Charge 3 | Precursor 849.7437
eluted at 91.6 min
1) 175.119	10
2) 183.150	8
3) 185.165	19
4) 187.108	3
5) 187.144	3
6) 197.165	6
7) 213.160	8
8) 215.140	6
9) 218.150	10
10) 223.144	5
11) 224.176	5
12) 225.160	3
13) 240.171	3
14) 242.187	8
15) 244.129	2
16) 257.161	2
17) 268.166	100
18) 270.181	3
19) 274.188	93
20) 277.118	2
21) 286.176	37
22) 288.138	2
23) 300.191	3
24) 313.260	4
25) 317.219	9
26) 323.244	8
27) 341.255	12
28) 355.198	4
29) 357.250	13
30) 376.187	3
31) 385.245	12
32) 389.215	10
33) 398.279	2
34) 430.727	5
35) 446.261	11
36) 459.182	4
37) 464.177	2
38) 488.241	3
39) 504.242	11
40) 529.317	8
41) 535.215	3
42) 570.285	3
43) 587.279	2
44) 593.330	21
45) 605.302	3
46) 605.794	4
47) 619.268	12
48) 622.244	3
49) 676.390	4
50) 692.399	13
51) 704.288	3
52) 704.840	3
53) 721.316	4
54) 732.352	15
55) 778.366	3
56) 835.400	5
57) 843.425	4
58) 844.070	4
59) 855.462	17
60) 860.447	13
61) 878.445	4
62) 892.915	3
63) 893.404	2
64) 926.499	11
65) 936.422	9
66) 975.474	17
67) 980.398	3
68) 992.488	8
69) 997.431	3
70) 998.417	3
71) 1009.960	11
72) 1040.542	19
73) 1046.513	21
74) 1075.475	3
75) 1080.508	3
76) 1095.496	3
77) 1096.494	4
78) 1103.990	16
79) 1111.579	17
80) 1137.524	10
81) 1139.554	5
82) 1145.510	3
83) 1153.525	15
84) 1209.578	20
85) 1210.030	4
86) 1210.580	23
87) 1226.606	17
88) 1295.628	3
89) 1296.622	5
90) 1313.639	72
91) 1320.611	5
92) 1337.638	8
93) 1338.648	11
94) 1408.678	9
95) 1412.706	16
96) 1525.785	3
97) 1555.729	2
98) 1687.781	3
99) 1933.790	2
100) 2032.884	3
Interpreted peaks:
ion	m/z
y(1)+	175.119
int. LV-CO	185.165
int. LV	213.160
b(2)-H2O+	224.176
b(2)-NH3+	225.160
b(2)+	242.187
int. DK	244.129
y(2)-NH3+	257.161
int. LVG	270.181
y(2)+	274.188
int. VGM	288.138
a(3)+	313.260
b(3)-H2O+	323.244
b(3)+	341.255
y(3)+	389.215
b(4)+	398.279
y(7)++	430.727
int. FSDN	464.177
y(8)++	488.241
y(4)+	504.242
b(5)+	529.317
b(10)++	570.285
b(11)++	605.794
y(5)+	619.268
b(6)+	676.390
y(12)++	704.840
y(6)+	732.352
y(13)++	778.366
y(14)++	835.400
y(7)-NH3+	843.425
p-NH3+++	844.070
y(7)+	860.447
b(8)+	878.445
y(15)++	892.915
y(16)++	936.422
y(8)+	975.474
b(9)+	992.488
y(17)++	1009.960
y(9)+	1046.513
y(18)++	1075.475
y(19)++	1103.990
b(20)++	1137.524
b(10)+	1139.554
y(20)++	1153.525
y(10)+	1209.578
y(10)+ 13C	1210.580
y(11)-NH3+	1320.611
y(11)+	1337.638
b(12)+	1338.648
y(12)+	1408.678
y(13)+	1555.729
b(15)+	1687.781
Best candidate: KLVGMFSDNFAQYADKIDDDVR (prob. 99%)
Chemical formula: C112H171N29O37S | Precursor mass error: -0.7 ppm | Backbone bonds with an ion: 20 of 21 | From protein: Phosphoenolpyruvate carboxykinase (ATP) (pckA, A1B5Z2) | Location: 506-527 | Protein's organism: Paracoccus denitrificans | Precursor neutral mass: 2546.209 Da | Residues whose order the peaks leave open: K1-L2
Further peaks fit a co-eluting peptide: ATLVSDANAYVFEVAK, charge 2, m/z 849.44; its peaks: y(2)+ 218.150, b(3)+ 286.176, y(3)+ 317.219, b(4)+ 385.245, y(4)+ 446.261, y(5)+ 593.330, y(6)+ 692.399, y(7)+ 855.462, y(8)+ 926.499, y(9)+ 1040.542, y(10)+ 1111.579, y(11)+ 1226.606, y(12)+ 1313.639, y(13)+ 1412.706, y(14)+ 1525.785

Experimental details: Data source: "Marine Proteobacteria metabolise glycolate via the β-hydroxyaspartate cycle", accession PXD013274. Sample from Paracoccus denitrificans PD1222. The sample: strain: PD1222; material: cells; time: mid-exponential phase; extract: SDS lysate, tryptic peptides (SP3). Protease used: trypsin. Which instrument? Q Exactive.